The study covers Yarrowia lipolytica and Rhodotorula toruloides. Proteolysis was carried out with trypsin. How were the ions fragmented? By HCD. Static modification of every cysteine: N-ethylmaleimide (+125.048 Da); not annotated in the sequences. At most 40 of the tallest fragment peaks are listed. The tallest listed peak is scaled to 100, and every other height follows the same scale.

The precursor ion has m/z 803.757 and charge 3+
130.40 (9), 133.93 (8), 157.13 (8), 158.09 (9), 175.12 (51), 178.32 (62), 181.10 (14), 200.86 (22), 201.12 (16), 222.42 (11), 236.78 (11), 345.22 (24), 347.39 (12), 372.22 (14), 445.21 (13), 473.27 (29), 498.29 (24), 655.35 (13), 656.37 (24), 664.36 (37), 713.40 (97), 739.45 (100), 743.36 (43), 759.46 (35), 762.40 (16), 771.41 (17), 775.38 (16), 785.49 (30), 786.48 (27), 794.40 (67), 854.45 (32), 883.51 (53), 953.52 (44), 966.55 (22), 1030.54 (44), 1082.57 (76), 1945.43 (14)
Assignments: 175.12 (y1); 345.22 (y3); 656.37 (y6); 713.40 (y7); 883.51 (y9); 1030.54 (y10); 664.36 (y13++); 854.45 (b8); 953.52 (b9); 1082.57 (b10); 158.09 (y1-NH3); 655.35 (y13-H2O++); 201.12 (int. TV); 445.21 (int. PTVM(+15.99))
Match: VVAYHVNAVEPTVM(+15.99)GIGPVDGIR
Reliability: highly likely
Alternatives: none
Chemical formula: C107H173N29O32S; Matched intensity: 47%; Bonds covered: 9 of 22; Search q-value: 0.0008; Observed mass: 2408.249 Da; Residues the ladder does not order: V1-A8, P11-V13, G15-I16, P18-D20, G21-I22